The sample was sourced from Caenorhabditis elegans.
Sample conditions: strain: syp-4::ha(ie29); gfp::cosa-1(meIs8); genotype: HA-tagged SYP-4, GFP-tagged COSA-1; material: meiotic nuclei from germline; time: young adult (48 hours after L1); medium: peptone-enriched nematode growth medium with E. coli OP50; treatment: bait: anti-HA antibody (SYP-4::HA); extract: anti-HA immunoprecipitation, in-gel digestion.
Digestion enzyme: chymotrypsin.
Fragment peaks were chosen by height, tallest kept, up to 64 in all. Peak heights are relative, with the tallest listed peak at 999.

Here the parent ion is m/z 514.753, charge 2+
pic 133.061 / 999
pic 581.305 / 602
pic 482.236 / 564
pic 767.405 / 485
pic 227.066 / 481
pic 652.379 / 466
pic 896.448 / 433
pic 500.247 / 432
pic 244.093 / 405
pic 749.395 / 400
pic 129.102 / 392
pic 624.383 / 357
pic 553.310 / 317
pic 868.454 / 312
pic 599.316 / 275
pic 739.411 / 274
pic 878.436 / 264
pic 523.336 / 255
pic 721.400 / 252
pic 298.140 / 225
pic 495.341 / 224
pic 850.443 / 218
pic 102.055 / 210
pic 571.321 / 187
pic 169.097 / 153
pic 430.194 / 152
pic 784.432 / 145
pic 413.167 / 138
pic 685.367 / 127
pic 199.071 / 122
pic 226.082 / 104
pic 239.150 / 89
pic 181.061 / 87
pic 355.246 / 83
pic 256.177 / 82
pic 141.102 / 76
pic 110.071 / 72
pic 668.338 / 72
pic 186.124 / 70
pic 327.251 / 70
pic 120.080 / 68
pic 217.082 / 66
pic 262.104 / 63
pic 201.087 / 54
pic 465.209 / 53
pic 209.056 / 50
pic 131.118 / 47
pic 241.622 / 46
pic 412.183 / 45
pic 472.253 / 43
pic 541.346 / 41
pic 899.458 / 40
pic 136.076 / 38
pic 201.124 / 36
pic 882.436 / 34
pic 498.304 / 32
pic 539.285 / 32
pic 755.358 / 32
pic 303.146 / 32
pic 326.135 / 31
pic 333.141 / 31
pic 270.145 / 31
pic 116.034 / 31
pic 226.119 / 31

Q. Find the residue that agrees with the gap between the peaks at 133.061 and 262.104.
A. The gap comes to 129.043. The residue that fits is glutamate (E), residue mass 129.043.

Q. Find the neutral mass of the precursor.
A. 1027.491 Da, obtained as 2 × (m/z − 1.00728).

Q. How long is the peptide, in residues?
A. Residues: 9.

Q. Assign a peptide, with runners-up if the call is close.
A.
1. EDVRVPAEN (secure)

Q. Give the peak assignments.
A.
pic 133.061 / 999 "y(1)"
pic 581.305 / 602 "b(5)-18"
pic 482.236 / 564 "b(4)-18"
pic 767.405 / 485 "b(7)"
pic 227.066 / 481 "b(2)-18"
pic 652.379 / 466 "unassigned"
pic 896.448 / 433 "b(8)"
pic 500.247 / 432 "b(4)"
pic 244.093 / 405 "y(2)-18"
pic 749.395 / 400 "b(7)-18"
pic 129.102 / 392 "unassigned"
pic 624.383 / 357 "unassigned"
pic 553.310 / 317 "unassigned"
pic 868.454 / 312 "a(8)"
pic 599.316 / 275 "b(5)"
pic 739.411 / 274 "a(7)"
pic 878.436 / 264 "b(8)-18"
pic 523.336 / 255 "unassigned"
pic 721.400 / 252 "unassigned"
pic 298.140 / 225 "int PAE"
pic 495.341 / 224 "unassigned"
pic 850.443 / 218 "unassigned"
pic 102.055 / 210 "a(1)"
pic 571.321 / 187 "a(5)"
pic 169.097 / 153 "int PA"
pic 430.194 / 152 "y(4)"
pic 784.432 / 145 "y(7)"
pic 413.167 / 138 "y(4)-17"
pic 685.367 / 127 "y(6)"
pic 199.071 / 122 "unassigned"
pic 226.082 / 104 "unassigned"
pic 239.150 / 89 "unassigned"
pic 181.061 / 87 "unassigned"
pic 355.246 / 83 "int VRV"
pic 256.177 / 82 "int VR"
pic 141.102 / 76 "int PA-28"
pic 110.071 / 72 "unassigned"
pic 668.338 / 72 "y(6)-17"
pic 186.124 / 70 "unassigned"
pic 327.251 / 70 "unassigned"
pic 120.080 / 68 "unassigned"
pic 217.082 / 66 "a(2)"
pic 262.104 / 63 "y(2)"
pic 201.087 / 54 "int AE"
pic 465.209 / 53 "unassigned"
pic 209.056 / 50 "unassigned"
pic 131.118 / 47 "unassigned"
pic 241.622 / 46 "b(4)-18^2+"
pic 412.183 / 45 "y(4)-18"
pic 472.253 / 43 "a(4)"
pic 541.346 / 41 "unassigned"
pic 899.458 / 40 "y(8)"
pic 136.076 / 38 "unassigned"
pic 201.124 / 36 "unassigned"
pic 882.436 / 34 "y(8)-17"
pic 498.304 / 32 "unassigned"
pic 539.285 / 32 "unassigned"
pic 755.358 / 32 "unassigned"
pic 303.146 / 32 "unassigned"
pic 326.135 / 31 "b(3)-18"
pic 333.141 / 31 "y(3)"
pic 270.145 / 31 "unassigned"
pic 116.034 / 31 "y(1)-17"
pic 226.119 / 31 "unassigned"

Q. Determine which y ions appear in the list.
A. y1, y2, y3, y4, y6, y7 and y8.